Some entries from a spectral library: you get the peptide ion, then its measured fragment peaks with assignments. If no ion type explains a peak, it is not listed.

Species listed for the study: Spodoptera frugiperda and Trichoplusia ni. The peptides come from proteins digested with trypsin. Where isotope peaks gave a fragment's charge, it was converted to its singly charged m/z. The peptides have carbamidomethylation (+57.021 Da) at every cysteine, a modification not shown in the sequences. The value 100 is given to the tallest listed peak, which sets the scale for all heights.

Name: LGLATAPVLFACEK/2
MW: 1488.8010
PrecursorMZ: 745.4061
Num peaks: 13
129.10 20 y1-H2O
242.15 6 internal-GLA
284.20 13 b3
310.21 11 internal-PVL
436.19 6 y3
507.22 21 y4
654.29 16 y5
767.39 11 y6
963.50 100 y8
1034.53 12 y9
1135.57 30 y10
1188.61 10 y11-H2O
1206.62 13 y11
Assignment confidence: 0.99

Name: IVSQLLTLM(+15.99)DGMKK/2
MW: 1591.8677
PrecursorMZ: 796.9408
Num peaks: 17
129.10 12 y1-H2O
185.17 59 a2
213.16 52 b2
329.18 25 internal-SQL
428.25 23 b4
463.27 23 y4
541.33 11 b5
661.33 10 y6-CH4SO
725.33 12 y6
838.42 14 y7
939.45 46 y8
988.55 49 y9-CH4SO
1052.54 100 y9
1101.63 22 y10-CH4SO
1165.64 28 y10
1316.73 11 y12-CH4SO
1380.73 23 y12
Assignment confidence: 0.98

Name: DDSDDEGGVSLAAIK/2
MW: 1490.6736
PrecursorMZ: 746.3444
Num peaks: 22
129.10 4 y1-H2O
130.09 4 y1-NH3
147.11 22 y1
203.07 32 a2
231.06 55 b2
245.08 6 internal-DE
260.20 16 y2
300.08 17 b3-H2O
318.09 25 b3
331.23 17 y3
343.20 4 internal-SLAA
402.27 22 y4
415.11 11 b4-H2O
433.12 6 b4
515.36 11 y5
548.15 5 b5
602.39 45 y6
701.45 9 y7
758.48 25 y8
815.50 100 y9
944.54 40 y10
1174.59 16 y12
Assignment confidence: 0.99